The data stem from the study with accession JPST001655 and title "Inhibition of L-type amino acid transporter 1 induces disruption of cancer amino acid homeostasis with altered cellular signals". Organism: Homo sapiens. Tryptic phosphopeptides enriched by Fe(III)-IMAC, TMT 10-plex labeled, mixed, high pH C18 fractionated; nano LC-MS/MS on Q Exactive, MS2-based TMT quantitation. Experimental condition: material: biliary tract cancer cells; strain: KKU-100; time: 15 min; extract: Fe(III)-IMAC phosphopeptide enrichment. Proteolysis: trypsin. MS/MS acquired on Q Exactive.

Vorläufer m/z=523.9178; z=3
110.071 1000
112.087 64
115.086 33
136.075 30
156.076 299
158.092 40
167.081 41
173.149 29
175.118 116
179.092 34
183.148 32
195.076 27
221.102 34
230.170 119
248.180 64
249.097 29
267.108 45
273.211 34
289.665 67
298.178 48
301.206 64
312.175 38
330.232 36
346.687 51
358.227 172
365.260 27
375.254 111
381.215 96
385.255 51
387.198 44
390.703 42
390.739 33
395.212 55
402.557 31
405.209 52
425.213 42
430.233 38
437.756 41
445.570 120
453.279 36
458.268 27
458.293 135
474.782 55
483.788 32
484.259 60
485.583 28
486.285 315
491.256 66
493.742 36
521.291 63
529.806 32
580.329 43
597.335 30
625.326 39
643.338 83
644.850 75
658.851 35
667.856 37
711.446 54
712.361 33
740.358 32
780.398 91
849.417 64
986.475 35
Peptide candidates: {"[TMT6plex]-AGQHS[Phospho]PLREEH": "very high, 99%"}
Calculated mass: 1568.7300 Da
Error: +1.0 ppm
Explained intensity: 60%
Neutral mass: 1568.732 Da
Matched peaks:
110.071 1000 H immonium
112.087 64 R-NH3 immonium
115.086 33 unassigned
136.075 30 unassigned
156.076 299 y1
158.092 40 unassigned
167.081 41 unassigned
173.149 29 unassigned
175.118 116 unassigned
179.092 34 unassigned
183.148 32 unassigned
195.076 27 unassigned
221.102 34 unassigned
230.170 119 cleaved tag
248.180 64 unassigned
249.097 29 unassigned
267.108 45 y2-H2O
273.211 34 a1
289.665 67 unassigned
298.178 48 unassigned
301.206 64 b1
312.175 38 b4++
330.232 36 a2
346.687 51 b5-H3PO4++
358.227 172 b2
365.260 27 unassigned
375.254 111 unassigned
381.215 96 unassigned
385.255 51 unassigned
387.198 44 unassigned
390.703 42 y6++
390.739 33 unassigned
395.212 55 b6-H3PO4++
402.557 31 unassigned
405.209 52 unassigned
425.213 42 y7-H3PO4++
430.233 38 unassigned
437.756 41 unassigned
445.570 120 unassigned
453.279 36 unassigned
458.268 27 unassigned
458.293 135 a3
474.782 55 unassigned
483.788 32 unassigned
484.259 60 unassigned
485.583 28 unassigned
486.285 315 b3
491.256 66 precursor-H3PO4+++
493.742 36 y8-H3PO4++
521.291 63 unassigned
529.806 32 b8-H3PO4++
580.329 43 unassigned
597.335 30 unassigned
625.326 39 internal PLREE
643.338 83 unassigned
644.850 75 unassigned
658.851 35 b10-H3PO4++
667.856 37 unassigned
711.446 54 unassigned
712.361 33 unassigned
740.358 32 unassigned
780.398 91 y6
849.417 64 y7-H3PO4
986.475 35 y8-H3PO4